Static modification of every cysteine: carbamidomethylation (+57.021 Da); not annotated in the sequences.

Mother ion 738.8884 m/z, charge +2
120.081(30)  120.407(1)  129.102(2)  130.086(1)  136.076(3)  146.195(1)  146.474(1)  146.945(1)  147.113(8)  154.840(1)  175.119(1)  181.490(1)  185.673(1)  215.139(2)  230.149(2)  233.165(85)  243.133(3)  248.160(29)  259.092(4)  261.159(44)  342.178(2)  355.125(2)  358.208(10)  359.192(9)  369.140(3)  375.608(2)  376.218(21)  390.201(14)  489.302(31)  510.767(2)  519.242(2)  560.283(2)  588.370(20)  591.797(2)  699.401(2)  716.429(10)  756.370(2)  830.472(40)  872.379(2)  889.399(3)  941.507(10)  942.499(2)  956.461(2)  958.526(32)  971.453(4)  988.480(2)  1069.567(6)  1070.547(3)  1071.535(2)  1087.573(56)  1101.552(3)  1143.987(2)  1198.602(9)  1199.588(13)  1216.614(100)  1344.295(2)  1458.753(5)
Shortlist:
* FLEQ[Deamidated]QNQVLQTK (prob. 0.99)
Modified residues: deamidation on Q4 | Elemental formula: C65H105N17O22 | Share of listed intensity explained: 93% | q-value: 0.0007 | Precursor neutral mass: 1475.762 Da | Order taken from the database: F1-L2
Ion assignments: imm F 120.081, y1-H2O 129.102, y1-NH3 130.086, y1 147.113, internal LE-CO 215.139, y2-H2O 230.149, a2 233.165, internal LE 243.133, y2 248.160, internal EQ[Deamidated] 259.092, b2 261.159, internal NQV 342.178, y3-H2O 358.208, y3-NH3 359.192, y3 376.218, b3 390.201, y4 489.302, b4 519.242, y5 588.370, y6-NH3 699.401, y6 716.429, y7 830.472, b7-NH3 872.379, b7 889.399, y8-NH3 941.507, y8 958.526, b8-NH3 971.453, b8 988.480, y9-H2O 1069.567, y9-NH3 1070.547, y9 1087.573, b9 1101.552, y10-H2O 1198.602, y10-NH3 1199.588, y10 1216.614

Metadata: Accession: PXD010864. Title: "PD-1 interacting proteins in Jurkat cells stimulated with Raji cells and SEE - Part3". Sample source (organism): Homo sapiens. Recorded for this sample: strain: Jurkat T cells with Raji B cells; material: cell lysate; extract: Strep-Tactin affinity purification of PD-1 complexes. Digestion protease: trypsin. For these measurements the instrument was Orbitrap Fusion Lumos. Processing: isotope clusters collapsed and converted to charge 1; other peaks left as measured.